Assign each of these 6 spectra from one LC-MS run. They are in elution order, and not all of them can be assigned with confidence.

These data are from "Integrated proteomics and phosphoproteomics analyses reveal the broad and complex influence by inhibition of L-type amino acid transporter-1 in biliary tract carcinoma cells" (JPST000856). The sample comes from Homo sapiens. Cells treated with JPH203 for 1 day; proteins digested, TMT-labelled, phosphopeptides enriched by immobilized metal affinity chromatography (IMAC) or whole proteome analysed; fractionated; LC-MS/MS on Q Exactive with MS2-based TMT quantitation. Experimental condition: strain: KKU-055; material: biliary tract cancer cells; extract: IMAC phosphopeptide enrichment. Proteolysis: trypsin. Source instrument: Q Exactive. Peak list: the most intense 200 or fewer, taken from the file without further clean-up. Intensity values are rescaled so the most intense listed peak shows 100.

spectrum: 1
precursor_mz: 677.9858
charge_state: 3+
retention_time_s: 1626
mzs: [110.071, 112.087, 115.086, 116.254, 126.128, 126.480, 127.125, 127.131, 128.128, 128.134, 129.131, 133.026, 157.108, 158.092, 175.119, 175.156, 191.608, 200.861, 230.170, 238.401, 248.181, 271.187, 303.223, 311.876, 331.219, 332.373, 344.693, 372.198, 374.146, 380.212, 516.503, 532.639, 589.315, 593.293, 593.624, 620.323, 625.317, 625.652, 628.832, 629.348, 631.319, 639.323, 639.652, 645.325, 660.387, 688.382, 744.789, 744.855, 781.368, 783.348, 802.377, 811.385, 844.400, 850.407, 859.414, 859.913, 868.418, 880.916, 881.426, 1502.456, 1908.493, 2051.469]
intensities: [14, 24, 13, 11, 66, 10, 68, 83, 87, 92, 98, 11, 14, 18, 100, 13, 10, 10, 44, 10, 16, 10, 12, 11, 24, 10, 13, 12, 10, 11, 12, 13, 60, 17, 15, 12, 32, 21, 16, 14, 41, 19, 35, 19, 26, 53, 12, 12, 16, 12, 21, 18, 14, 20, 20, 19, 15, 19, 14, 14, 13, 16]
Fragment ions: 112.087 imm R-NH3 | 126.128 reporter | 127.125 reporter | 127.131 reporter | 128.128 reporter | 128.134 reporter | 129.131 reporter | 157.108 y1-H2O | 158.092 y1-NH3 | 175.119 y1 | 230.170 cleaved tag | 303.223 a1 | 331.219 b1 | 589.315 b5 | 645.325 precursor-H3PO4^3 | 660.387 a6 | 688.382 b6 | 744.855 b14-H3PO4^2 | 802.377 b15-H3PO4^2
Interpretation: [TMT6plex]-TGSGGVASSSES[Phospho]NRDRR 25%; else [TMT6plex]-TGSGGVAS[Phospho]SSESNRDRR 25%; else [TMT6plex]-TGSGGVASSS[Phospho]ESNRDRR 20%; else [TMT6plex]-TGSGGVASS[Phospho]SESNRDRR 15%
Too few site-determining ions to place the modification firmly.
Protein match: Splicing factor 3A subunit 2 (SF3A2, Q15428) | Protein positions: 11-27

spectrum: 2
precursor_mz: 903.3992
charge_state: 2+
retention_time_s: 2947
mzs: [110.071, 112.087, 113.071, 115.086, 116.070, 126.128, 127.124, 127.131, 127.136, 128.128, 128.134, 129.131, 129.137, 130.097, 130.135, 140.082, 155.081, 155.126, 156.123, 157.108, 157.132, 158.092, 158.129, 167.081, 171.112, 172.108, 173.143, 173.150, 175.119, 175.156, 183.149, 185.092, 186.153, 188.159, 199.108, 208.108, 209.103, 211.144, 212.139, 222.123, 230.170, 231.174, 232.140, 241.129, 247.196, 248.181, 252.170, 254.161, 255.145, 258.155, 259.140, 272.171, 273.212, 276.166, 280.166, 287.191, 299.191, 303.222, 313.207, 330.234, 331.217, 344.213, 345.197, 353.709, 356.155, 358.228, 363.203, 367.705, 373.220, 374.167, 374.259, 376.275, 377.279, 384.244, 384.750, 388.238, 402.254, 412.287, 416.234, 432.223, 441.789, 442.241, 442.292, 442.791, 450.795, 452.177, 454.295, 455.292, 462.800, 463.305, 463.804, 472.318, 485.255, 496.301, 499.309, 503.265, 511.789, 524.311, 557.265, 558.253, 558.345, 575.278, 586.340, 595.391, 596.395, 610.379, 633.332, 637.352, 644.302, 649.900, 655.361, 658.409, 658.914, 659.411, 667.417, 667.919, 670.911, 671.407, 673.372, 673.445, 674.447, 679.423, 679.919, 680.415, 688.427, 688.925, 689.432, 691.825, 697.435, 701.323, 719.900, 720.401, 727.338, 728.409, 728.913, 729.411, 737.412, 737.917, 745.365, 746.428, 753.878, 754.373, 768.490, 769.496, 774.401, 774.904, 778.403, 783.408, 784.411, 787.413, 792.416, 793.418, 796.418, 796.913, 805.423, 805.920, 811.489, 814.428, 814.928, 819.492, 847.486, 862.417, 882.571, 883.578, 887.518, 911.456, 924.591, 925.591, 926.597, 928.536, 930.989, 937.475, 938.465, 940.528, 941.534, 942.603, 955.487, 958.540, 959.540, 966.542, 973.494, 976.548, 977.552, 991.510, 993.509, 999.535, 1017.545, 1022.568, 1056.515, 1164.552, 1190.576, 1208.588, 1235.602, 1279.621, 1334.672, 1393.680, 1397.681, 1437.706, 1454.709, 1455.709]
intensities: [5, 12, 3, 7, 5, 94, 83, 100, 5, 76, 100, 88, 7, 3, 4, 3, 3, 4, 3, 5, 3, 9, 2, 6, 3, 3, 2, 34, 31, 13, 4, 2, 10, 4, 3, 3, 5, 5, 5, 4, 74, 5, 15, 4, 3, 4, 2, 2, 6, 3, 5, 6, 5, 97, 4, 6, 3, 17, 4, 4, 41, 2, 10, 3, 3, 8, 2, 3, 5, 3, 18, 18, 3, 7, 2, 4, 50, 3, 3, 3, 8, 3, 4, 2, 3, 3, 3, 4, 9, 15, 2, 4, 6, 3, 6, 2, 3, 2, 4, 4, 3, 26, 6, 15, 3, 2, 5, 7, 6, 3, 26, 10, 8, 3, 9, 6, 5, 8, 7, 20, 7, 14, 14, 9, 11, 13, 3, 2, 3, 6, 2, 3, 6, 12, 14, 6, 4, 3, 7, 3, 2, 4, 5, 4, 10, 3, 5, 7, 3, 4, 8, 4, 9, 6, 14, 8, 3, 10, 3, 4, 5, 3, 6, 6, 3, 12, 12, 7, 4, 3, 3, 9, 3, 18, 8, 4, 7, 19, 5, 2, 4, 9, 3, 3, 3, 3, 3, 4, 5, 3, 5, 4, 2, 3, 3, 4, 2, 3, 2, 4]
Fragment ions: 112.087 imm R-NH3 | 126.128 reporter | 127.124 reporter | 127.131 reporter | 127.136 reporter | 128.128 reporter | 128.134 reporter | 129.131 reporter | 129.137 reporter | 130.135 reporter | 157.108 y1-H2O | 158.092 y1-NH3 | 175.119 y1 | 230.170 cleaved tag | 231.174 cleaved tag M+1 | 258.155 y2-H2O | 259.140 y2-NH3 | 276.166 y2 | 303.222 a1 | 331.217 b1 | 374.167 y3-NH3 | 374.259 a2 | 384.244 b2-H2O | 402.254 b2 | 499.309 b3 | 557.265 y5-H2O | 558.253 y5-NH3 | 558.345 a4 | 575.278 y5 | 586.340 b4 | 644.302 y6-H3PO4 | 655.361 b5-H3PO4 | 955.487 y9-H3PO4 | 966.542 b8-H3PO4
Interpretation: [TMT6plex]-TAPSS[Phospho]PLTS[Phospho]PSDTR 85%; else [TMT6plex]-TAPSSPLT[Phospho]S[Phospho]PSDTR 10%
Too few site-determining ions to place the modification firmly.
Modified residues: a TMT 6/10/11-plex tag on the N-terminus, phosphorylation on S5 and phosphorylation on S9 | Precursor error: -0.5 ppm | Cleavages seen: 7 of 13 | Protein match: Testis-expressed protein 2 (TEX2, Q8IWB9) | Protein positions: 262-275

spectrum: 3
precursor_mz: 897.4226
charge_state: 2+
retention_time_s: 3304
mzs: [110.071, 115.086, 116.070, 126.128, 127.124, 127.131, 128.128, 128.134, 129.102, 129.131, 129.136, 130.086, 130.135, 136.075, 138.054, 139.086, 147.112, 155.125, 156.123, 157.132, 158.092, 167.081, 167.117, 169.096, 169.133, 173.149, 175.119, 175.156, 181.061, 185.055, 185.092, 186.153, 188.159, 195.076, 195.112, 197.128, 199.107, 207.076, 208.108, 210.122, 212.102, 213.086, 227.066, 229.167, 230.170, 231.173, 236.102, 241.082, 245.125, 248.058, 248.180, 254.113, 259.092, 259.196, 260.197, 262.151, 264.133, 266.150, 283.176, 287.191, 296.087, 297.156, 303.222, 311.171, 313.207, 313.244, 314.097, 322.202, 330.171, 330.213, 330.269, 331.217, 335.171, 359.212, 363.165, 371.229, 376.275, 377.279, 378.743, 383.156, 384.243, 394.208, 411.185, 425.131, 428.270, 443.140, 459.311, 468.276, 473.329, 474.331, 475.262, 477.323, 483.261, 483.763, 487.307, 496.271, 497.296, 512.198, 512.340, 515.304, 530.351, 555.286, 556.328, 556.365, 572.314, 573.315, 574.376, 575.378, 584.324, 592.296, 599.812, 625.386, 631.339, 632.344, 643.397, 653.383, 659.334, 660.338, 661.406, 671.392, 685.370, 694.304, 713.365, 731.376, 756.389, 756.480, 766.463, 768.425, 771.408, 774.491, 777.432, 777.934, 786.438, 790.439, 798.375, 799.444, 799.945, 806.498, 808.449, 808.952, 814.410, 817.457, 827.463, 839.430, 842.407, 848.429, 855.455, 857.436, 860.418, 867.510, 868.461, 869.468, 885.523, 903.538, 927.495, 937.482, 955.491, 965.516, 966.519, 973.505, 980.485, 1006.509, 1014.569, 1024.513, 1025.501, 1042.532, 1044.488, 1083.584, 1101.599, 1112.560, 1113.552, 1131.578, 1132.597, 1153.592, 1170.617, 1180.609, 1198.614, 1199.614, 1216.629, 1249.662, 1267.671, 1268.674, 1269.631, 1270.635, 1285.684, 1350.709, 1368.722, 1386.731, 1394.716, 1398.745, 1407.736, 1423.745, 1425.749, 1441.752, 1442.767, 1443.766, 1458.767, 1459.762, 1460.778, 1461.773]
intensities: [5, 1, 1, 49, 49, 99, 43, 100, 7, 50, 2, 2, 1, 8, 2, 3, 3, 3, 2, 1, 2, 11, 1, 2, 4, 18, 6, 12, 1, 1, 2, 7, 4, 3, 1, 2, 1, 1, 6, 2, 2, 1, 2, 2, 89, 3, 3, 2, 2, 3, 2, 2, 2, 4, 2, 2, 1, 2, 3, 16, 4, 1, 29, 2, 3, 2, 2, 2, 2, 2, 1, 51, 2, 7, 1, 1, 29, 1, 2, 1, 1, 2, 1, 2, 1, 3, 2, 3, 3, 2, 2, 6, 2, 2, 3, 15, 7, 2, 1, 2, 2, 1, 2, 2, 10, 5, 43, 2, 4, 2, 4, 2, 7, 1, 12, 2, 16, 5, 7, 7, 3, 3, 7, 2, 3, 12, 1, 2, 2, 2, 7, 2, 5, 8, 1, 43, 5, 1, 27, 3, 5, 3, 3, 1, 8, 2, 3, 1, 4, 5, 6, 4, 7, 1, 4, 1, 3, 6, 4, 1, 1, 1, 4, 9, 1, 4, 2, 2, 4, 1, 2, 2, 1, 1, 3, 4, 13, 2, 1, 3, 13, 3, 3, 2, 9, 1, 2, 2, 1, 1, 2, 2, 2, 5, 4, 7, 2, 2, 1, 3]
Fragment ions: 126.128 reporter | 127.124 reporter | 127.131 reporter | 128.128 reporter | 128.134 reporter | 129.131 reporter | 129.136 reporter | 130.135 reporter | 230.170 cleaved tag | 231.173 cleaved tag M+1 | 303.222 a1 | 331.217 b1 | 376.275 y1 | 377.279 y1 M+1 | 378.743 y5-H3PO4^2 | 428.270 b2 | 459.311 y2-H2O | 477.323 y2 | 497.296 b3-H3PO4 | 556.365 y3-H2O | 574.376 y3 | 575.378 y3 M+1 | 584.324 b4-H3PO4 | 643.397 y4-H3PO4 | 713.365 b5-H3PO4 | 756.480 y5-H3PO4 | 842.407 b6-H3PO4 | 848.429 precursor-H3PO4^2 | 885.523 y6-H3PO4 | 955.491 b7-H3PO4 | 1014.569 y7-H3PO4 | 1101.599 y8-H3PO4 | 1112.560 y7
Interpretation: [TMT6plex]-TPS[Phospho]SEEIS[Phospho]PTK[TMT6plex] 50%; else [TMT6plex]-TPSS[Phospho]EEIS[Phospho]PTK[TMT6plex] 30%; else [TMT6plex]-T[Phospho]PSSEEIS[Phospho]PTK[TMT6plex] 20%
Too few site-determining ions to place the modification firmly.
Protein match: RalA-binding protein 1 (RALBP1, Q15311) | Protein positions: 27-37

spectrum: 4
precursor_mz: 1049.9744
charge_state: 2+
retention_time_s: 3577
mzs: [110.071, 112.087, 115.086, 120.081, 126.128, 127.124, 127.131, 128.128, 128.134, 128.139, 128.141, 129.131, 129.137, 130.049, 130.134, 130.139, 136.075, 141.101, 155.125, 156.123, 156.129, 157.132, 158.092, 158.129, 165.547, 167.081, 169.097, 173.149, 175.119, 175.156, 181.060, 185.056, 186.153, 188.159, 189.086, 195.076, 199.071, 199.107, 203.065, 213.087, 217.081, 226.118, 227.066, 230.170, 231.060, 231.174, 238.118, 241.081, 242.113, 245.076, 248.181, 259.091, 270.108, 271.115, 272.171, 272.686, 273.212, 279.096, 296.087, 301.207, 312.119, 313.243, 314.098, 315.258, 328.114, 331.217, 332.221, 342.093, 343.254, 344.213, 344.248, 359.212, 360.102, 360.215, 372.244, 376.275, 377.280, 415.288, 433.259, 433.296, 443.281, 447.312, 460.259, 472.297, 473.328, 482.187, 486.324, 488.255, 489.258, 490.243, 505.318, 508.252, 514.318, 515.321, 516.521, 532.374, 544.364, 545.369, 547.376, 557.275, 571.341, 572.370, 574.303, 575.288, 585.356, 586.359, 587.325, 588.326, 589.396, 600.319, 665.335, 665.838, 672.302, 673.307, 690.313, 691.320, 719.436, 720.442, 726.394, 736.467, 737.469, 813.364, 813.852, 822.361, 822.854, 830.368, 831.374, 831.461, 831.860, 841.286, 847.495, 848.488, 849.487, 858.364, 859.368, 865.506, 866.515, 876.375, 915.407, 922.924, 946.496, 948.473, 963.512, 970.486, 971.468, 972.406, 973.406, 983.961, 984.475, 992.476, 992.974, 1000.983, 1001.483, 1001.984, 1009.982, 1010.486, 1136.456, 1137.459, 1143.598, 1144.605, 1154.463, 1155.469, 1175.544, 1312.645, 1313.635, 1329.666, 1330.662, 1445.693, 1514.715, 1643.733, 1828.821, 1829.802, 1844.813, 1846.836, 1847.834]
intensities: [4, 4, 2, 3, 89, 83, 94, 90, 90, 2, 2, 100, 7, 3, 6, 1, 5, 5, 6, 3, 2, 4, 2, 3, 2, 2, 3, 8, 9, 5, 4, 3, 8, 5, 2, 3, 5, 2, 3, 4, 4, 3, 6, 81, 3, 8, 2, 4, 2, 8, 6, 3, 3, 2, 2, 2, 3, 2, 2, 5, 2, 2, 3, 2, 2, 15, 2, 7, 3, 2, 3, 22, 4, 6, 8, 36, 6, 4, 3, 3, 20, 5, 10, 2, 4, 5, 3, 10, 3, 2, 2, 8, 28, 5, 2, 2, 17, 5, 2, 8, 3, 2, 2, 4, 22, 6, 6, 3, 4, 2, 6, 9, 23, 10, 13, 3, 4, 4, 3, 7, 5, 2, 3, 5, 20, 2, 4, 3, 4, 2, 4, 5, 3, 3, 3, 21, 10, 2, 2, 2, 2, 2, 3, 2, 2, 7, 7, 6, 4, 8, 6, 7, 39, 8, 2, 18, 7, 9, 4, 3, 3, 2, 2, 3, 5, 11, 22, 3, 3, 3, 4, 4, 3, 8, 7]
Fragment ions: 112.087 imm R-NH3 | 120.081 imm F | 126.128 reporter | 127.124 reporter | 127.131 reporter | 128.128 reporter | 128.134 reporter | 128.139 reporter | 128.141 reporter | 129.131 reporter | 129.137 reporter | 130.134 reporter | 130.139 reporter | 136.075 imm Y | 230.170 cleaved tag | 231.174 cleaved tag M+1 | 331.217 a1 | 332.221 a1 M+1 | 359.212 b1 | 360.215 b1 M+1 | 376.275 y1 | 377.280 y1 M+1 | 460.259 a2 | 488.255 b2 | 489.258 b2 M+1 | 490.243 EFGR internal | 532.374 y2 | 557.275 b3-H3PO4 | 572.370 y3-NH3 | 589.396 y3 | 665.335 y9^2 | 665.838 y9^2 M+1 | 672.302 b4-H3PO4 | 673.307 b4-H3PO4 M+1 | 719.436 y4-NH3 | 736.467 y4 | 737.469 y4 M+1 | 847.495 y5-H2O | 848.488 y5-NH3 | 849.487 y5-NH3 M+1 | 858.364 b6-H3PO4 | 859.368 b6-H3PO4 M+1 | 865.506 y5 | 866.515 y5 M+1 | 963.512 y6-NH3 | 1000.983 precursor-H3PO4^2 | 1136.456 b8-H3PO4 | 1137.459 b8-H3PO4 M+1 | 1143.598 y7 | 1144.605 y7 M+1 | 1312.645 y9-NH3 | 1329.666 y9
Interpretation: [TMT6plex]-EES[Phospho]DGEYDEFGRK[TMT6plex] 99%
Modified residues: a TMT 6/10/11-plex tag on the N-terminus, phosphorylation on S3 and a TMT 6/10/11-plex tag on K13 | Precursor error: +2.1 ppm | Cleavages seen: 9 of 12 | Protein match: Zinc finger Ran-binding domain-containing protein 2 (ZRANB2, O95218) | Protein positions: 118-130

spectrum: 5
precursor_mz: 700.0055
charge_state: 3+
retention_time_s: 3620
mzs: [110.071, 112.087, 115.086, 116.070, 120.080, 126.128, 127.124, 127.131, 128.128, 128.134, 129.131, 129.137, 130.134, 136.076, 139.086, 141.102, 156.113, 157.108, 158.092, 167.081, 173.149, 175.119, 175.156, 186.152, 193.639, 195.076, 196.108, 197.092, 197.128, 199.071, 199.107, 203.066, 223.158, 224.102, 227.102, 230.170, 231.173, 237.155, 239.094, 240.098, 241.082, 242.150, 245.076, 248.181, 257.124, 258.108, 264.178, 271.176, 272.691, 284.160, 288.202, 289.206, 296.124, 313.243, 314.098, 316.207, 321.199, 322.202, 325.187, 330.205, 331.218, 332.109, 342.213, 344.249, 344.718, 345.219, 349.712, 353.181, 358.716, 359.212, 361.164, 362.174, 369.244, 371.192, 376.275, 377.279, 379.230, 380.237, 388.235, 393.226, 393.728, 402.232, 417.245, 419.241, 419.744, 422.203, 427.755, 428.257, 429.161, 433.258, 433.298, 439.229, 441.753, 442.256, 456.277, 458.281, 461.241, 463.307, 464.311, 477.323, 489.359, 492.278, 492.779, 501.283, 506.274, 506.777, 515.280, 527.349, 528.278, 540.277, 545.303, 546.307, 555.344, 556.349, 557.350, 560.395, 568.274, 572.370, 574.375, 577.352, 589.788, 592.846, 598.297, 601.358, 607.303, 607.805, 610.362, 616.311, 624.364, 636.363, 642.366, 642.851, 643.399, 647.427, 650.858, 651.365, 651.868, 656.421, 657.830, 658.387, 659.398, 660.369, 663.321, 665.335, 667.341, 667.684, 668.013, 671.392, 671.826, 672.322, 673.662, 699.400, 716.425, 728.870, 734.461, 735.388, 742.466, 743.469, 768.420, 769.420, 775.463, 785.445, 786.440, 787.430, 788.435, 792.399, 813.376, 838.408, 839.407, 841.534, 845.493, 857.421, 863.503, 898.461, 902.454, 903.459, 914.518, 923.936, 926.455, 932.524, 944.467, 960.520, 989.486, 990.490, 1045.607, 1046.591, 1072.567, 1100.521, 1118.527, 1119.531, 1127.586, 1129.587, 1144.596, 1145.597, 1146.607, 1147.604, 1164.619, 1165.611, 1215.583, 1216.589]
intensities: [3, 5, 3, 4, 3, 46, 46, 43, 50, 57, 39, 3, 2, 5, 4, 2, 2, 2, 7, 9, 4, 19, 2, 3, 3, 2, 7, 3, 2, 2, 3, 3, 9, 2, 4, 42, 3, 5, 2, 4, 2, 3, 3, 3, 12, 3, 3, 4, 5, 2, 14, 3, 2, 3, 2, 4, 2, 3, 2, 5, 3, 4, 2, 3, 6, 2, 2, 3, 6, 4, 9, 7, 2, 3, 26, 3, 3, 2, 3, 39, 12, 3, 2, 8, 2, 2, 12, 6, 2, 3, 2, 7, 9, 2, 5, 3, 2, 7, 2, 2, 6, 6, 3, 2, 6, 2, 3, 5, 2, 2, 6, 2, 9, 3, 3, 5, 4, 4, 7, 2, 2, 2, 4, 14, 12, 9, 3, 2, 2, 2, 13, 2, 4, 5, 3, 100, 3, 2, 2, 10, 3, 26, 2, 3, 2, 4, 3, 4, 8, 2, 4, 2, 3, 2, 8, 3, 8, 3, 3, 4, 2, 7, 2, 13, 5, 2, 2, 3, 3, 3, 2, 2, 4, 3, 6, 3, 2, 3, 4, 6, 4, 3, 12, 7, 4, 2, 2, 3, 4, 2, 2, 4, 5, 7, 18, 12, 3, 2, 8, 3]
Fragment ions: 112.087 imm R-NH3 | 126.128 reporter | 127.124 reporter | 127.131 reporter | 128.128 reporter | 128.134 reporter | 129.131 reporter | 129.137 reporter | 130.134 reporter | 157.108 y1-H2O | 158.092 y1-NH3 | 175.119 y1 | 193.639 b1^2 | 230.170 cleaved tag | 231.173 cleaved tag M+1 | 237.155 b2^2 | 271.176 y2-NH3 | 288.202 y2 | 289.206 y2 M+1 | 314.098 ESD-H2O internal | 321.199 b4-H2O^2 | 330.205 b4^2 | 332.109 ESD internal | 349.712 b5-H2O^2 | 353.181 ELQ-H2O internal | 358.716 b5^2 | 371.192 ELQ internal | 393.226 b6-H3PO4^2 | 393.728 b6-H3PO4^2 M+1 | 417.245 y3 | 429.161 PESD internal | 441.753 b7-H3PO4^2 | 442.256 b7-H3PO4^2 M+1 | 456.277 b2-NH3 | 506.274 b8-H3PO4^2 | 506.777 b8-H3PO4^2 M+1 | 528.278 y4-NH3 | 545.303 y4 | 546.307 y4 M+1 | 555.344 b3-NH3 | 556.349 b3-NH3 M+1 | 572.370 b3 | 607.303 b10-H3PO4^2 | 607.805 b10-H3PO4^2 M+1 | 658.387 y5 | 659.398 b4 | 667.341 precursor-H3PO4^3 | 671.826 b11-H3PO4^2 | 672.322 b11-H3PO4^2 M+1 | 716.425 b5 | 769.420 y6-H2O | 785.445 b6-H3PO4 | 787.430 y6 | 788.435 y6 M+1 | 792.399 b13-H3PO4^2 | 902.454 y7 | 903.459 y7 M+1 | 989.486 y8 | 990.490 y8 M+1 | 1100.521 y9-H2O | 1118.527 y9 | 1119.531 y9 M+1 | 1215.583 y10 | 1216.589 y10 M+1
Interpretation: [TMT6plex]-RSVSGS[Phospho]PESDELQELR 99%
Modified residues: a TMT 6/10/11-plex tag on the N-terminus and phosphorylation on S6 | Precursor error: +0.2 ppm | Cleavages seen: 15 of 15 | Protein match: Treslin (TICRR, Q7Z2Z1) | Protein positions: 833-848

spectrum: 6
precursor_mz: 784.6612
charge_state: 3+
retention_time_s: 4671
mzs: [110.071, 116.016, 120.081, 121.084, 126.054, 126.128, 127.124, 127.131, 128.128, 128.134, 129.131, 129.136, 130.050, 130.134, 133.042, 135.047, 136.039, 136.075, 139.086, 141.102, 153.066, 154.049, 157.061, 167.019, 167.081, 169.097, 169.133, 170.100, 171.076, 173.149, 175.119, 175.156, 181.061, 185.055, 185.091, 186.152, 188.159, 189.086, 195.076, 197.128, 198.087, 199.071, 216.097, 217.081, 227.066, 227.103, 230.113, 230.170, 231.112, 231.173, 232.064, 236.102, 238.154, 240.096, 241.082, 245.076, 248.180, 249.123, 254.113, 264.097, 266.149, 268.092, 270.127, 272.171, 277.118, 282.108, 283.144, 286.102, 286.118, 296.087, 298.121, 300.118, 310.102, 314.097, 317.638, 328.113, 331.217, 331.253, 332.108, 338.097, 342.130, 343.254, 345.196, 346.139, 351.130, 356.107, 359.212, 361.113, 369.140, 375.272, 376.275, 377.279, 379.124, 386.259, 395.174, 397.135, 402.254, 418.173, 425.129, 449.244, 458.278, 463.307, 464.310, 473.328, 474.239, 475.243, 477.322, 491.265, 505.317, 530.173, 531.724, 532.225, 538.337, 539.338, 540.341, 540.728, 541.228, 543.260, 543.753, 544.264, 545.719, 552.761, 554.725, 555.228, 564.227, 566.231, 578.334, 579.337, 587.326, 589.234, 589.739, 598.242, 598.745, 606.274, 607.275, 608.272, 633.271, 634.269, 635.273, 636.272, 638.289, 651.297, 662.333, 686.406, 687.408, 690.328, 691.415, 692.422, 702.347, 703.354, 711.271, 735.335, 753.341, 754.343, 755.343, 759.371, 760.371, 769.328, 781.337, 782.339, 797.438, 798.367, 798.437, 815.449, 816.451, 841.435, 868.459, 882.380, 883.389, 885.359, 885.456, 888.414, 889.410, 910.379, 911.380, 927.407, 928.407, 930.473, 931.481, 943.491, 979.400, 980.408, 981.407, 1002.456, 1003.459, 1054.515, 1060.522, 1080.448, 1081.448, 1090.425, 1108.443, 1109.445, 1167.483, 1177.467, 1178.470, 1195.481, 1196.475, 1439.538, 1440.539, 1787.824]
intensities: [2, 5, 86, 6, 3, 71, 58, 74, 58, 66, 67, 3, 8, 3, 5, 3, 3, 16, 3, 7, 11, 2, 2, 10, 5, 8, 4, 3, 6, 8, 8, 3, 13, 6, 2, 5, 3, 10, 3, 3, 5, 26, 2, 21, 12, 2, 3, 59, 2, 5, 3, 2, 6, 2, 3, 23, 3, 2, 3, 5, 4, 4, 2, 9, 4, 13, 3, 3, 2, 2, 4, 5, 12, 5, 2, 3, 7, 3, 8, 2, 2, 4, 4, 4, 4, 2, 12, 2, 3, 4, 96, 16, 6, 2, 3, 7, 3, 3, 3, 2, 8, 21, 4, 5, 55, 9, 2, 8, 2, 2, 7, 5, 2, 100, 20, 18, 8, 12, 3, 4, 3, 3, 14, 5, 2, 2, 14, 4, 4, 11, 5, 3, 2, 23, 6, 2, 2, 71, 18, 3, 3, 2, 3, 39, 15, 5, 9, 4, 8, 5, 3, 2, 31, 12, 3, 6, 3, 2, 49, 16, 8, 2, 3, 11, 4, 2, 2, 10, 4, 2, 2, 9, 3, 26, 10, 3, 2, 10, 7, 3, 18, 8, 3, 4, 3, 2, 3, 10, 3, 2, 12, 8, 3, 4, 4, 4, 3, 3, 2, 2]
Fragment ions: 120.081 imm F | 121.084 imm F M+1 | 126.128 reporter | 127.124 reporter | 127.131 reporter | 128.128 reporter | 128.134 reporter | 129.131 reporter | 129.136 reporter | 130.134 reporter | 133.042 imm C(cam) | 136.075 imm Y | 189.086 ES-CO internal | 199.071 ES-H2O internal | 217.081 ES internal | 227.066 ED-H2O internal | 230.170 cleaved tag | 231.173 cleaved tag M+1 | 245.076 ED internal | 249.123 FE-CO internal | 277.118 FE internal | 314.097 SED-H2O internal | 331.217 a1 | 332.108 SED internal | 359.212 b1 | 376.275 y1 | 377.279 y1 M+1 | 474.239 b2 | 475.243 b2 M+1 | 539.338 y2 | 540.341 y2 M+1 | 606.274 a3 | 607.275 a3 M+1 | 634.269 b3 | 635.273 b3 M+1 | 636.272 b3 M+2 | 686.406 y3 | 687.408 y3 M+1 | 753.341 a4 | 754.343 a4 M+1 | 755.343 a4 M+2 | 781.337 b4 | 782.339 b4 M+1 | 797.438 y4-H2O | 798.437 y4-H2O M+1 | 815.449 y4 | 816.451 y4 M+1 | 882.380 a5 | 883.389 a5 M+1 | 910.379 b5 | 911.380 b5 M+1 | 930.473 y5 | 931.481 y5 M+1 | 979.400 b6-H3PO4 | 980.408 b6-H3PO4 M+1 | 981.407 b6-H3PO4 M+2 | 1108.443 b7-H3PO4 | 1109.445 b7-H3PO4 M+1 | 1195.481 b8-H3PO4 | 1196.475 b8-H3PO4 M+1 | 1439.538 b10-H3PO4 | 1440.539 b10-H3PO4 M+1
Interpretation: [TMT6plex]-EDC[Carbamidomethyl]FES[Phospho]ESEDEFYK[TMT6plex] 95%
Modified residues: a TMT 6/10/11-plex tag on the N-terminus, carbamidomethylation on C3, phosphorylation on S6 and a TMT 6/10/11-plex tag on K14 | Precursor error: +1.0 ppm | Cleavages seen: 10 of 13 | Protein match: G-protein coupled receptor-associated sorting protein 2 (GPRASP2, Q96D09) | Protein positions: 323-336